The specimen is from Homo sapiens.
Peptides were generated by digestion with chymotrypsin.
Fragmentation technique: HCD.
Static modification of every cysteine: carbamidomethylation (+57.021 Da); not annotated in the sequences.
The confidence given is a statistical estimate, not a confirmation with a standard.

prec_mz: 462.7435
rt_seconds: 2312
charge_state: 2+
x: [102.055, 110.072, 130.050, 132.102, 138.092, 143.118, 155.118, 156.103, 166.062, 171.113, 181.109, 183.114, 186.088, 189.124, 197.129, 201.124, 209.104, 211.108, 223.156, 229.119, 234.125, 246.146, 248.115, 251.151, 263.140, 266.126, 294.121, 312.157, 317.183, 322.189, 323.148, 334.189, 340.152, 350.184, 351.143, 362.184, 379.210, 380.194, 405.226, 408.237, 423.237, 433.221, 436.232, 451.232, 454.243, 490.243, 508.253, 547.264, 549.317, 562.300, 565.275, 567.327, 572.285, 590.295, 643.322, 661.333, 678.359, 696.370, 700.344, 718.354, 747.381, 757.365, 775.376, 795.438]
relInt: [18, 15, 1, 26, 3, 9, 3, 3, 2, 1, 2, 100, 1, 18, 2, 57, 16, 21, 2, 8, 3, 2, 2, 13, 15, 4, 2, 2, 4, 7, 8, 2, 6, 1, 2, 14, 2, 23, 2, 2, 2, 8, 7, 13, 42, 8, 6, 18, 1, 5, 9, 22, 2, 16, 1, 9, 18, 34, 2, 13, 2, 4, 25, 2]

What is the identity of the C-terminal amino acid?
L/I, leucine or isoleucine.

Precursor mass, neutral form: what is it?
923.472 Da [(m/z − 1.00728) × 2].

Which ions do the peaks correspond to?
132.102: y(1), 189.124: y(2), 246.146: y(3), 317.183: y(4), 454.243: y(5), 567.327: y(6), 696.370: y(7), 795.438: y(8), 229.119: b(2), 171.113: y(2)-H2O, 678.359: y(7)-H2O, 211.108: b(2)-H2O, 340.152: b(3)-H2O, 590.295: b(5)-H2O, 661.333: b(6)-H2O, 718.354: b(7)-H2O, 775.376: b(8)-H2O, 102.055: a(1), 201.124: a(2), 181.109: internal HA-CO, 186.088: internal AGG, 209.104: internal HA, 223.156: internal IH-CO, 251.151: internal IH, 266.126: internal HAG, 322.189: internal IHA, 323.148: internal HAGG, 362.184: internal EIH-H2O, 379.210: internal IHAG, 380.194: internal EIH, 451.232: internal EIHA, 110.072: H immonium

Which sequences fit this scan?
{"EVEIHAGGL": 0.99}

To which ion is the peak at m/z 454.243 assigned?
m/z 454.243, ion y(5), the last 5 residues (HAGGL), charge 1+.

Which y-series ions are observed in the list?
y1, y2, y3, y4, y5, y6, y7 and y8.

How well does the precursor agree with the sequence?
Referenced to the computed m/z of 462.7429, the error is +1.3 ppm.

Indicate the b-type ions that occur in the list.
b2.